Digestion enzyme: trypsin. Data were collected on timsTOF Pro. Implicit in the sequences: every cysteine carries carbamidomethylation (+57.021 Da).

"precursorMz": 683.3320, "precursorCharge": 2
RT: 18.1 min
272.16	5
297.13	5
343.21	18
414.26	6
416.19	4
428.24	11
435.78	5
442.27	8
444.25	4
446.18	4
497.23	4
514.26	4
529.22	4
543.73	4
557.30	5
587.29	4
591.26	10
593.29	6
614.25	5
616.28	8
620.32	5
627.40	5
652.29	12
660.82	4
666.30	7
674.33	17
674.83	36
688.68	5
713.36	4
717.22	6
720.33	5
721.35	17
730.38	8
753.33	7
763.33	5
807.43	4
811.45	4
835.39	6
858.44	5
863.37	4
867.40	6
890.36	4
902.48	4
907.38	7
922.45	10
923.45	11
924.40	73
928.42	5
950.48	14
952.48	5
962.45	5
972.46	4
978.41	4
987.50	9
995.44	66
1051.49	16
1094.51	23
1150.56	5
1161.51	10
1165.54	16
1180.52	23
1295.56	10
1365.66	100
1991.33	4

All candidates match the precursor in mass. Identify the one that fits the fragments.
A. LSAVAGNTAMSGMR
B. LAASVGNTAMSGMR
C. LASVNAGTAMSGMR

Answer: A (LSAVAGNTAMSGMR).

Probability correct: 99%
Fragment annotation: parent at 1365.66, y9 at 924.40, y10 at 995.44, parent-NH3++ at 674.83, y11 at 1094.51, parent-H2O++ at 674.33, y12 at 1165.54, y6 at 652.29, b5 at 442.27, y9-NH3 at 907.38, y7 at 753.33, y8 at 867.40, b3 at 272.16, y10-NH3 at 978.41